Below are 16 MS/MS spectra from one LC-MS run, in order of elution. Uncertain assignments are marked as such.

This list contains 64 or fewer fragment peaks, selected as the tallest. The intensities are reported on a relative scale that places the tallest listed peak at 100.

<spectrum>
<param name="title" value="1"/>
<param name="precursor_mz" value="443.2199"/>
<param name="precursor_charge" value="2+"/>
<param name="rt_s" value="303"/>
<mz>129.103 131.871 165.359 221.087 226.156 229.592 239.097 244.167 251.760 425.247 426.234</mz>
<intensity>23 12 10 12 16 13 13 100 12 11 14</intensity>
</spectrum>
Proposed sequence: M[Oxidation]KDHNPK
Match probability: 40%
Alternatives: another sequence or form - 60%
Annotation: y2 244.167 | y1-H2O 129.103 | y2-H2O 226.156

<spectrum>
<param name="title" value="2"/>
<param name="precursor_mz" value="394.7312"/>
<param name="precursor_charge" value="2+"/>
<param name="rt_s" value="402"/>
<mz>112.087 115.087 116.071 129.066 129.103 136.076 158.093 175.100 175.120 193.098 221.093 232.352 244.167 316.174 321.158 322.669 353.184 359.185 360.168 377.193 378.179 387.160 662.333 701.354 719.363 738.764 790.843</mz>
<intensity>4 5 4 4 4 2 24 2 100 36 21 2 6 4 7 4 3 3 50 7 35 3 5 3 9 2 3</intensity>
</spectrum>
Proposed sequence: unknown

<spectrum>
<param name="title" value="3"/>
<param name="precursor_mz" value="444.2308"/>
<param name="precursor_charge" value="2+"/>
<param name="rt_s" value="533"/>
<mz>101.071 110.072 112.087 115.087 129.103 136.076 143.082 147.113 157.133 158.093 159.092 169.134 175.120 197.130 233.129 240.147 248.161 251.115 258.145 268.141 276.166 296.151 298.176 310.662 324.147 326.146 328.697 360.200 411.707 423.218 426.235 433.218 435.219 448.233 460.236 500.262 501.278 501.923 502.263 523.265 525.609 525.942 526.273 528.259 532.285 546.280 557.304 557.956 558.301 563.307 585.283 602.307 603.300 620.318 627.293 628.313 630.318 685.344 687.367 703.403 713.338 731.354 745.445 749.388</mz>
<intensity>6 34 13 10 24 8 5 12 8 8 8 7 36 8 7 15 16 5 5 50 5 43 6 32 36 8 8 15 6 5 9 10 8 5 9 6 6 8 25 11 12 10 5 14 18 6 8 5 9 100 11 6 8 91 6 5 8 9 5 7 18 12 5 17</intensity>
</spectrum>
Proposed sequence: no peptide assigned

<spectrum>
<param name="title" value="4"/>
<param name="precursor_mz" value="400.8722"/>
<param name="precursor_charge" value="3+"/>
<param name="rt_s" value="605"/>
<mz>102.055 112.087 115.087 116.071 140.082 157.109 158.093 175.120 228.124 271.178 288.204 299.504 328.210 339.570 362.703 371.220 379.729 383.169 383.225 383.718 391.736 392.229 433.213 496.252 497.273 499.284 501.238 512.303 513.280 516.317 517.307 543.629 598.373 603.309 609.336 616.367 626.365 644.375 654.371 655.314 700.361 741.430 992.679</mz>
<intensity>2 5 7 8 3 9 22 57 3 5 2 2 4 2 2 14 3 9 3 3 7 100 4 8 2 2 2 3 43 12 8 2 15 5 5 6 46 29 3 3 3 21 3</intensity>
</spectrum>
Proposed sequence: DRQTPGLEER
Match probability: 75%
Alternatives: another sequence or form - 25%
Annotation: y1 175.120 | y1-NH3 158.093 | y1-H2O 157.109 | b3-NH3 383.169 | imm(R-NH3) 112.087 | y5 603.309 | y3 433.213 | y6 700.361 | b6 655.314 | imm(E) 102.055 | b4 501.238

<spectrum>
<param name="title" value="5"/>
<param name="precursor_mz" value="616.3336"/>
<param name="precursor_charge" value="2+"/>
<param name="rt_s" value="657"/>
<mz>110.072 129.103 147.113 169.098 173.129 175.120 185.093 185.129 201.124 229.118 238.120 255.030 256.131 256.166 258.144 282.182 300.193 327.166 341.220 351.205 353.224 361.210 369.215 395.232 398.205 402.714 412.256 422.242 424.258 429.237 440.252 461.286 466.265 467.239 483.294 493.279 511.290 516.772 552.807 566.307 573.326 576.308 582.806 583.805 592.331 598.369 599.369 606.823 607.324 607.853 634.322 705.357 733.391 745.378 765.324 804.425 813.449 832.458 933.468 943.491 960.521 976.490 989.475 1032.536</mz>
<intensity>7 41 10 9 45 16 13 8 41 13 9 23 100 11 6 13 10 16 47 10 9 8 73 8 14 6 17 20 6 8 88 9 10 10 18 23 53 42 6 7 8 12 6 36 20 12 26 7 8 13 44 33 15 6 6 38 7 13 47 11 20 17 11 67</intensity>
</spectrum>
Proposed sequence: no reliable match

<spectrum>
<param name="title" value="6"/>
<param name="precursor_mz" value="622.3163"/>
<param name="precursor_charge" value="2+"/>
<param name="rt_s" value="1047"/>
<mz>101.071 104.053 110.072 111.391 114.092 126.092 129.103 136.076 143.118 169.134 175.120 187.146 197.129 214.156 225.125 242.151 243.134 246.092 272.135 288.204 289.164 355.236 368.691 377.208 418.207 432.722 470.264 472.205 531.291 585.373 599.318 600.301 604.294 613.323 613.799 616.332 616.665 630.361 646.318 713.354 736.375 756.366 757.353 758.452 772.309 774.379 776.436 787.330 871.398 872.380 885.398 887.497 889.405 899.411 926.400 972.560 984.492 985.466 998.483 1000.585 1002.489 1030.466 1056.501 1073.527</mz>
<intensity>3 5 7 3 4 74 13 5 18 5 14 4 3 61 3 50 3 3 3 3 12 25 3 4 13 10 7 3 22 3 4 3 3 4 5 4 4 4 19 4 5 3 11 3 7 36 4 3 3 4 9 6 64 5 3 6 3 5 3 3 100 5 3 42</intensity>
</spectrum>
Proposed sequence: K[Acetyl]ALDQDIENR
Match probability: 90%
Annotation: y8 1002.489 | imm(K(ac)-NH3) 126.092 | y7 889.405 | a2 214.156 | b2 242.151 | y9 1073.527 | y6 774.379 | b3 355.236 | y4 531.291 | y5 646.318 | a1 143.118 | y1 175.120 | y3 418.207 | y2 289.164 | y6-NH3 757.353 | b4 470.264 | y8-NH3 985.466 | b6 713.354 | y7-NH3 872.380 | b2-NH3 225.125 | imm(Q) 101.071 | y6-H2O 756.366 | int(LDQD) 472.205 | y9-NH3 1056.501 | y7-H2O 871.398 | int(IE) 243.134 | y2-NH3 272.135
Likely co-fragmented peptide: RLEAEHQIEKVGGELR, 3+, precursor 622.01. Ions: y2 288.204 | b5 599.318 | y6 630.361 | b6 736.375 | y7 758.452 | y8 887.497 | y9 1000.585

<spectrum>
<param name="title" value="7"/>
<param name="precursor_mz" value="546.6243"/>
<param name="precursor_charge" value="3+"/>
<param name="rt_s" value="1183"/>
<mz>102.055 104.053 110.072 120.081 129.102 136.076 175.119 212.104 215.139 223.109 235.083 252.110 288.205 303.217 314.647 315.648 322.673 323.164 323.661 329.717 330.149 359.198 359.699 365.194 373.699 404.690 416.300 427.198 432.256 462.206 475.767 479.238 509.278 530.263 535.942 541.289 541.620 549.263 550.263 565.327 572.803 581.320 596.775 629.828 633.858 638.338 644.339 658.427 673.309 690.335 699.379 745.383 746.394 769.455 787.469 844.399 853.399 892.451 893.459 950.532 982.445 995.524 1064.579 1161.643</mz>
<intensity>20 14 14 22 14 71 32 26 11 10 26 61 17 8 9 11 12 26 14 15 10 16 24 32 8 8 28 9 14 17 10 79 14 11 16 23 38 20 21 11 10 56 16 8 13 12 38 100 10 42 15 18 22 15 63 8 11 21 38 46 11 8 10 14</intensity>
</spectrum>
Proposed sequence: no peptide assigned
Part of the spectrum fits: NHLNPNYELEKLR, 3+, precursor 547.29. Ions: y1 175.119 | b2 252.110 | y2 288.205 | b3 365.194 | y3 416.300 | b4 479.238 | y5 658.427 | b6 690.335 | y6 787.469 | b7 853.399 | y7 950.532 | y8 1064.579

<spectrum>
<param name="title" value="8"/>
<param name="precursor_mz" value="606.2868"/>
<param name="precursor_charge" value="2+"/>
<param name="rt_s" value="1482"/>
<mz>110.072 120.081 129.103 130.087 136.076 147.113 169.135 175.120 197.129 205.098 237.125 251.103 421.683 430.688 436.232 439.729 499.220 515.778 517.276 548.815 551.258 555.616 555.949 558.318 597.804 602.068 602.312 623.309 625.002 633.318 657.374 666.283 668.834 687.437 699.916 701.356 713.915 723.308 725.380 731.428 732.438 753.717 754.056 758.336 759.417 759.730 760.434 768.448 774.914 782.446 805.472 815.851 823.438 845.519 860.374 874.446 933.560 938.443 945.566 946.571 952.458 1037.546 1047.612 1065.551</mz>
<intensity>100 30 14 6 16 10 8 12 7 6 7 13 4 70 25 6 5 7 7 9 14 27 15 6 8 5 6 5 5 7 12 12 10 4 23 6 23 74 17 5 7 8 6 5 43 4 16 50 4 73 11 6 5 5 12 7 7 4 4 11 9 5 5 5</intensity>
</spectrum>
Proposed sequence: unknown
Part of the spectrum fits: FGAVLRDDRILGLHHGDDGGFR, 4+, precursor 606.57. Ions: y1 175.120 | b2 205.098 | y4 436.232 | y5 551.258 | y6 666.283 | y7 723.308 | b7 759.417 | b8 874.446

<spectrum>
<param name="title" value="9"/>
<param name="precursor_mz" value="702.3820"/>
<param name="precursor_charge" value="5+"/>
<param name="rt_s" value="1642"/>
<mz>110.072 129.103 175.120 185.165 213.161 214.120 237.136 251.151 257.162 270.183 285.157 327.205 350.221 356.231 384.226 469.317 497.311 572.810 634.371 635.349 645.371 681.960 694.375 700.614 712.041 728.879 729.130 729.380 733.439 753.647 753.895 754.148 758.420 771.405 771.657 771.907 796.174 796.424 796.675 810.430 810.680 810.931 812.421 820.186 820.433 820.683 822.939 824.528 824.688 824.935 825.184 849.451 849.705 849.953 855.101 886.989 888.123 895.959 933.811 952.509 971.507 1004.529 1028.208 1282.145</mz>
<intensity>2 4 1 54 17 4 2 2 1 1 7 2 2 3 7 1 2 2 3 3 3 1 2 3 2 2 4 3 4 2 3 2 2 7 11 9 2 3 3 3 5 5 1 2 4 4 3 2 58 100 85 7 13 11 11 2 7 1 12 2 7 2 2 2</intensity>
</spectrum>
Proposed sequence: unknown

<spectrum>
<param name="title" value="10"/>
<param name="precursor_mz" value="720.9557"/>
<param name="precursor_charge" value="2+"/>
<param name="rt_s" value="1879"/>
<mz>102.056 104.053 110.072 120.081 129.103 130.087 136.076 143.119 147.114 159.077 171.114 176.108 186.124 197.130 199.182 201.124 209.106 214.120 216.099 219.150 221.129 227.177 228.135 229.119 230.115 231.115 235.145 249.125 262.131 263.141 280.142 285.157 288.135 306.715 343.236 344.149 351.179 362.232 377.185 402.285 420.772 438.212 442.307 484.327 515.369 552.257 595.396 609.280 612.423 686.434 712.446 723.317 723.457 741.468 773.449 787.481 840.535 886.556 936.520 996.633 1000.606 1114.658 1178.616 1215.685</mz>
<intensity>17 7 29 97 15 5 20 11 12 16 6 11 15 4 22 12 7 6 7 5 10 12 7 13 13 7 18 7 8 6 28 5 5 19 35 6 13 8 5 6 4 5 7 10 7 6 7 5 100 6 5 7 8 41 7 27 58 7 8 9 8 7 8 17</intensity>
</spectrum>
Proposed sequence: no peptide assigned

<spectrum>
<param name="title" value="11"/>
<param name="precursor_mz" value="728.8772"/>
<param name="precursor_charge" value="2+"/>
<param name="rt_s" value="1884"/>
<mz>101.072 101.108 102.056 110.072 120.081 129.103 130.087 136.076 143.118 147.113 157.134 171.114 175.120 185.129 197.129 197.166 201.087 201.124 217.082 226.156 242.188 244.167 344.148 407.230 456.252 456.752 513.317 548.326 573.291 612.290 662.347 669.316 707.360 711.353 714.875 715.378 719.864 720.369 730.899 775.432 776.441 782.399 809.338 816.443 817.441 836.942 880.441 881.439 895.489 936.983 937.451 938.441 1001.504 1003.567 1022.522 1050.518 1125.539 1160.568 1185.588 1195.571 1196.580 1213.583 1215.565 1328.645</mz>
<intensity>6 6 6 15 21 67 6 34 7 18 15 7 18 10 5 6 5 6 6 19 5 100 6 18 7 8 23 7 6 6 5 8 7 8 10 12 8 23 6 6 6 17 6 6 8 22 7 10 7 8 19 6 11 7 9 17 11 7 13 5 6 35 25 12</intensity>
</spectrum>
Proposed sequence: KLDENEVKYYR
Match probability: 50%
Alternatives: another sequence or form - 50%
Annotation: imm(Y) 136.076 | y9 1215.565 | prec-NH3++ 720.369 | y1 175.120 | y10 1328.645 | prec-H2O++ 719.864 | a1 101.108 | imm(E) 102.056 | b2 242.188

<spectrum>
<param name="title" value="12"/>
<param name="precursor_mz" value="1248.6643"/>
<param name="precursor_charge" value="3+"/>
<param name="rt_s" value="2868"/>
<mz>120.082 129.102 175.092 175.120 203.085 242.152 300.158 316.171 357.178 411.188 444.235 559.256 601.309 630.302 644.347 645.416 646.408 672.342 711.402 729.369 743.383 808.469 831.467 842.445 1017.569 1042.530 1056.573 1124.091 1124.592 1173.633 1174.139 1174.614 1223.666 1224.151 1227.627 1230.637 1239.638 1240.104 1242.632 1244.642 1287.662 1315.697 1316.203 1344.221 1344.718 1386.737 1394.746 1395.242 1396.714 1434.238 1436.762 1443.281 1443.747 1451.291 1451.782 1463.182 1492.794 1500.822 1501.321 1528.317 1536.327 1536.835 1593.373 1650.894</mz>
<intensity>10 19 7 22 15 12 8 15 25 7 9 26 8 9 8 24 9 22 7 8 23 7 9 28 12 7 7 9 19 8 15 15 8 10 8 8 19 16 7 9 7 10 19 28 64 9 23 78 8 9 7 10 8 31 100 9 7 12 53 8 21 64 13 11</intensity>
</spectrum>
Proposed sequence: not identified
Part of the spectrum fits: AMLQDIAVLTGGQVVSEDMGIKLENISVADLGTAKR, 3+, precursor 1248.34. Ions: y1 175.120 | b2 203.085 | b3 316.171 | b5 559.256 | b6 672.342 | y8 831.467 | b8 842.445 | y10 1017.569 | b10 1056.573

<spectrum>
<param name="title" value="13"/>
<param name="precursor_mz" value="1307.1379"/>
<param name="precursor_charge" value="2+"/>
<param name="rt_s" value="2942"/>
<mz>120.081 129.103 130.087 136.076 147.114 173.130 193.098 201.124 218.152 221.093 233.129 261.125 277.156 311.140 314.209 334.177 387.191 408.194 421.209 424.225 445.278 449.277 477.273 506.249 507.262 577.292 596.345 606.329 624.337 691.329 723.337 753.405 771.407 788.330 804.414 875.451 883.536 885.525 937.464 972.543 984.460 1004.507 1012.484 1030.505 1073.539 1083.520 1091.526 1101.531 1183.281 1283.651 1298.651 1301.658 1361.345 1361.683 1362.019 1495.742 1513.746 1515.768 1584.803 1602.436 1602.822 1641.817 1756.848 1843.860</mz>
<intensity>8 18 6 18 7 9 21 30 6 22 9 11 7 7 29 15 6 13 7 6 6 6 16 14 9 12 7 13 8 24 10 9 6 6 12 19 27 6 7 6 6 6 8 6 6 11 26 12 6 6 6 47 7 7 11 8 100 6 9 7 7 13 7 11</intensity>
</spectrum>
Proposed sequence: no peptide assigned

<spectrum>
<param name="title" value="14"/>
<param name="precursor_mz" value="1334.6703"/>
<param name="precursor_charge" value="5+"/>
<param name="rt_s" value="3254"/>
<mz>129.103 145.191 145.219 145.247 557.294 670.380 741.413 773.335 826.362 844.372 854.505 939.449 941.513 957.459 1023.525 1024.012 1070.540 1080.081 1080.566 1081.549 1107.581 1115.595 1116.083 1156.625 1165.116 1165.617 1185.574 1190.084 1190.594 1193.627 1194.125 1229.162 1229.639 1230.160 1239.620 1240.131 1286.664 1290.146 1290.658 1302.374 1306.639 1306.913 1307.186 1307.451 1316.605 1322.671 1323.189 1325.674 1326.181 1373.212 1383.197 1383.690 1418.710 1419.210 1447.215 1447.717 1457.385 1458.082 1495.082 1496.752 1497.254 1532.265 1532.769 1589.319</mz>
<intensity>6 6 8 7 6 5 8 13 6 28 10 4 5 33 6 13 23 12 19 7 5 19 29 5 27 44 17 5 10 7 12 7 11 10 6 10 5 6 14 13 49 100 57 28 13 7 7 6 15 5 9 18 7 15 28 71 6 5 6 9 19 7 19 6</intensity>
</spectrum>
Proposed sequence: unknown

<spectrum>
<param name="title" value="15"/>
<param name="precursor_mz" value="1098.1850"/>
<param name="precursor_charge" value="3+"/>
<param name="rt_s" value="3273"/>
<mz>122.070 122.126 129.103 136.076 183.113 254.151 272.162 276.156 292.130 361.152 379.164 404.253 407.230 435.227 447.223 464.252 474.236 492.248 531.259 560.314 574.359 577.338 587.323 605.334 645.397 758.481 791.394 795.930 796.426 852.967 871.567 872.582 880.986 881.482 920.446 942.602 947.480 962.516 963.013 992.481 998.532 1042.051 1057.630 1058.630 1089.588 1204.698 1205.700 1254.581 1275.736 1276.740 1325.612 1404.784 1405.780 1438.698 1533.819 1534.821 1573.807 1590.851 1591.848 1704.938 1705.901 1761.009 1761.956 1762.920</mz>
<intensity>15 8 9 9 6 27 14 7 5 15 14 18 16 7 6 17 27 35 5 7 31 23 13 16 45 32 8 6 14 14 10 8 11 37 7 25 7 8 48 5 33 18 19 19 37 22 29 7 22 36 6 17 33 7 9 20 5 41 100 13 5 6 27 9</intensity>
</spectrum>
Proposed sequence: unidentified

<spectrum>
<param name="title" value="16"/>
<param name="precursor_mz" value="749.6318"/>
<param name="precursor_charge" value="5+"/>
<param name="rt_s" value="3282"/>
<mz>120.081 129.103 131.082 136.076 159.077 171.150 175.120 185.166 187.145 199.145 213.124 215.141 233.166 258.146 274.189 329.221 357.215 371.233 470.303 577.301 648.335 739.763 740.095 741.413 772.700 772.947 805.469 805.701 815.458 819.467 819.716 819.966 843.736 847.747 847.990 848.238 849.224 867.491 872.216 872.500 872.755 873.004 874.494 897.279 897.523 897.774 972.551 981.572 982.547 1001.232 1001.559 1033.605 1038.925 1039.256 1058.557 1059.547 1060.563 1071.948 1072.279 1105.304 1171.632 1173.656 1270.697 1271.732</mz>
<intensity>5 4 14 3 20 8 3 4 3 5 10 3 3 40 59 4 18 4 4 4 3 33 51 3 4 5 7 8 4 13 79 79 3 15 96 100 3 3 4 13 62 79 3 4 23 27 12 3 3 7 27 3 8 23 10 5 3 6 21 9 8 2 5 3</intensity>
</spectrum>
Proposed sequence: SAVVLGMMQLLLRDVRKVAFFRPIINQASTDVR
Match probability: 90%
Annotation: y2 274.189 | y19+++ isotope 740.095 | b3 258.146 | y19+++ 739.763 | b2 159.077 | b4 357.215 | a2 131.082 | y17-H2O++ 972.551 | imm(F) 120.081 | y5 577.301 | b5 470.303 | a4 329.221 | y1 175.120 | y6 648.335

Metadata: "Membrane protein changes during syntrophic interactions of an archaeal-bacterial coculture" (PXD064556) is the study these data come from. The study covers Nitratidesulfovibrio vulgaris str. Hildenborough and Methanococcus maripaludis S2. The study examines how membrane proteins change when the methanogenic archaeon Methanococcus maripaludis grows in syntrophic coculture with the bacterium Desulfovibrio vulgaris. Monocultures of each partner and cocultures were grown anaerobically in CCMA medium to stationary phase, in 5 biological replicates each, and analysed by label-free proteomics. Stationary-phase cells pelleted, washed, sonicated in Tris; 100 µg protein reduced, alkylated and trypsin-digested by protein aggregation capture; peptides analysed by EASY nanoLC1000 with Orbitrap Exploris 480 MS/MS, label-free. The sample: material: whole cells; medium: CCMA medium, anaerobic, 37 °C; time: stationary phase. Protease for the digest: trypsin. The instrument in this experiment was Orbitrap Exploris 480; ions were fragmented by HCD.